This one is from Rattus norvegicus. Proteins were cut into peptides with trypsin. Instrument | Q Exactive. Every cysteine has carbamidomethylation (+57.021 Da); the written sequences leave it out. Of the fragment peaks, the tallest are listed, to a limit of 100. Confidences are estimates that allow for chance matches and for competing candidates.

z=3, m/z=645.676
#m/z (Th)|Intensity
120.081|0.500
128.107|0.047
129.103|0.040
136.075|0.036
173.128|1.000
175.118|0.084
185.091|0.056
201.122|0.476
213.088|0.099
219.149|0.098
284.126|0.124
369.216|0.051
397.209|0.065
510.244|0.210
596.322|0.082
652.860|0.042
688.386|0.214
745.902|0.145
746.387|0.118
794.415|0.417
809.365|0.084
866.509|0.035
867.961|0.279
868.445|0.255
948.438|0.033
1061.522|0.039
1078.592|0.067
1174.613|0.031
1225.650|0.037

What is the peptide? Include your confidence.
#1 TVFPDAIIIRPSDMFGR	0.99

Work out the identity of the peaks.
F immonium 120.081; a2 173.128; y1 175.118; int. PS 185.091; b2 201.122; int. PD 213.088; int. PDA 284.126; int. PDAI 397.209; y4 510.244; y10^2+ 596.322; y11^2+ 652.860; y12^2+ 688.386; y13^2+ 745.902; y14^2+ 794.415; y7 809.365; y15^2+ 867.961; y8-17 948.438; y9-17 1061.522; y10-17 1174.613

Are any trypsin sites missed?
None present.

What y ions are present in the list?
y1, y4, y7, y10, y11, y12, y13, y14 and y15.